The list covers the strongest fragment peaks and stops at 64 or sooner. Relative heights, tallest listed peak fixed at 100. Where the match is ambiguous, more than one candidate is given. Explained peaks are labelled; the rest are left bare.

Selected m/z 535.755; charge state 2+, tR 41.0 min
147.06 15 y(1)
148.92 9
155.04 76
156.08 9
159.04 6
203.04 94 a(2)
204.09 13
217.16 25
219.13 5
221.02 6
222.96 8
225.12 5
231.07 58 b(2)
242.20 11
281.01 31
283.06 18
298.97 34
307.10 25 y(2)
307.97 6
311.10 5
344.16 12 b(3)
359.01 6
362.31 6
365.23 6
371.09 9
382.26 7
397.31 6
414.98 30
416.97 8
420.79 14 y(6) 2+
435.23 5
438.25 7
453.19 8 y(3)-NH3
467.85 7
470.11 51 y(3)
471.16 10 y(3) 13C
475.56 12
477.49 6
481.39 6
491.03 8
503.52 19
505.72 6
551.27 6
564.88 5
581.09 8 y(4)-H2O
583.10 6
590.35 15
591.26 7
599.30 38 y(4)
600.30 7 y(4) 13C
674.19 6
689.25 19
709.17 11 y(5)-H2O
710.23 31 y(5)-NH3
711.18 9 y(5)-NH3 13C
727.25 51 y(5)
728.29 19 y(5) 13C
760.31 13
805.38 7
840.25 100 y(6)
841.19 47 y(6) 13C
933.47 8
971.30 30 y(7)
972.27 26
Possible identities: {"VMIQEYC[Carbamidomethyl]K": "99%"}
Chemical formula: C46H75N11O14S2
Theoretical neutral mass: 1069.4936 Da
Matched intensity: 54%
Cleavages seen: 7 of 7
Taxon: Filifactor alocis
Order taken from the database: none

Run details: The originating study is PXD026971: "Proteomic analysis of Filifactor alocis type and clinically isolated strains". The sample derives from Filifactor alocis. Experimental condition: material: cells; medium: fastidious anaerobe agar; time: 3 days; extract: tryptic digest (PreOmics iST). Proteins were proteolysed with trypsin. MS2 spectra: HCD, acquired on Orbitrap Fusion. The fragment scans are low resolution (about ±0.5 m/z).